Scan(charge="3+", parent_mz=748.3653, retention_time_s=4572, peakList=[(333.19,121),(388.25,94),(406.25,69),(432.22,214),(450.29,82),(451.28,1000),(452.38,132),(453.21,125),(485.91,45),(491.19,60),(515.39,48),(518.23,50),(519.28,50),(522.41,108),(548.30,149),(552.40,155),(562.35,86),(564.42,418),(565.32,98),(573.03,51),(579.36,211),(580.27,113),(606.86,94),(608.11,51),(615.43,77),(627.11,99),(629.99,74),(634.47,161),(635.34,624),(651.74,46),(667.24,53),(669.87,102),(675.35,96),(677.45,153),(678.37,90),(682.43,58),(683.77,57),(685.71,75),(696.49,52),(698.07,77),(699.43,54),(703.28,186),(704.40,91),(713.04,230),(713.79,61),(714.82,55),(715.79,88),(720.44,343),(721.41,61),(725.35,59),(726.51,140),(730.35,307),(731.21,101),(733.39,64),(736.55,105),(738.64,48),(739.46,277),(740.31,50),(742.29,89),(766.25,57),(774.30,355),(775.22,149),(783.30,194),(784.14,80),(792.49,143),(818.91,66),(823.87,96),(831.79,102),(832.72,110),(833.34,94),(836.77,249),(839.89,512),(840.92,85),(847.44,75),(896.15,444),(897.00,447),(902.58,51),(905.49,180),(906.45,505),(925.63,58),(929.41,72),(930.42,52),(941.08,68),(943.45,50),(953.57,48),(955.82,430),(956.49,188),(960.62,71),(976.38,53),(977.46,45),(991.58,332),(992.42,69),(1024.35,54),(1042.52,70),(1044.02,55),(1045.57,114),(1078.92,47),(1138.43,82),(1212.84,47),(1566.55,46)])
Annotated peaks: y3 at 333.19; y4 at 432.22; y5 at 579.36; y10 at 1138.43; y11++ at 634.47; y12++ at 669.87; y13++ at 726.51; b1 at 406.25; b4 at 792.49; b5 at 905.49; b6 at 976.38; b11++ at 783.30; b12++ at 832.72; b13++ at 906.45; b14++ at 955.82; b15++ at 991.58; y5-NH3 at 562.35; b12-H2O++ at 823.87; b11-H2O++ or b4-H2O at 774.30
Peptide: (+304.21)-TAEWIAEDDDDVFVASR
Conf.: 0.90
Modified residues: a TMTpro tag on the N-terminus | Molecular formula: C92[13C]7H148N22[15N]2O35 | Calculated mass: 2242.0714 Da | Cleavages seen: 10 of 16 | Precursor neutral mass: 2242.074 Da | Residues the ladder does not order: A2-W4, S16-R17

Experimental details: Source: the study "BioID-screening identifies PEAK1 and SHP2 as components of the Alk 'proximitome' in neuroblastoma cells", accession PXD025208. Sample: Homo sapiens. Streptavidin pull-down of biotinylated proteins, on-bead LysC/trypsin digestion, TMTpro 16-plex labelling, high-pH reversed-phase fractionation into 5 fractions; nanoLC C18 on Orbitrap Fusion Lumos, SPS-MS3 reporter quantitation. The sample: strain: neuroblastoma cell line expressing inducible ALK-BirA*; material: cells; extract: streptavidin pull-down of biotinylated proteins. Cleavage enzyme: trypsin. Setup: Orbitrap Fusion Lumos, CID. MS2 resolution: low (0.5 m/z tolerance).